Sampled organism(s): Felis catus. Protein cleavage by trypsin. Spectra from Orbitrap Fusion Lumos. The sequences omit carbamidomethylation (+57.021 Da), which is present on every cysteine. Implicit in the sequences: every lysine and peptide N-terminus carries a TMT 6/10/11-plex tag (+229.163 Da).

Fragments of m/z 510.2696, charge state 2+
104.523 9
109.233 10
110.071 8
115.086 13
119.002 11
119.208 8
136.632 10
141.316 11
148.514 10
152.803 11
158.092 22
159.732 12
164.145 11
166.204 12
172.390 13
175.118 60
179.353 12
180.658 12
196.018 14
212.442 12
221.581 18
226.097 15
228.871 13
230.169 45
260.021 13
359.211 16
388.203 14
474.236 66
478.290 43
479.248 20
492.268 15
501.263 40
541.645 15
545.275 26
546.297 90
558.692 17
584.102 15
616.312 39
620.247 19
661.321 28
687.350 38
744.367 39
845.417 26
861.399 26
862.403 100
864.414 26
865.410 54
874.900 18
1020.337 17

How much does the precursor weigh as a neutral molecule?
It is 1018.525 Da, since (m/z − 1.00728) × 2 gives that value.

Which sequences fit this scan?
EDAAAGTR (99%)

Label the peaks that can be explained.
158.09 is y1-NH3; 175.12 is y1; 230.17 is whole tag; 359.21 is b1; 474.24 is b2; 501.26 is precursor-H2O²⁺; 545.28 is b3; 546.30 is y6; 616.31 is b4; 661.32 is y7; 687.35 is b5; 744.37 is b6; 845.42 is b7

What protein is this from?
Amidohydrolase-related domain-containing protein (DPYS, A0ABI7YJM2), residues 523 to 530.

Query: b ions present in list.
b1, b2, b3, b4, b5, b6 and b7.

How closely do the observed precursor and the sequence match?
Error 0.0 ppm vs. calculated m/z 510.2696.

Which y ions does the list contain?
y1, y6 and y7.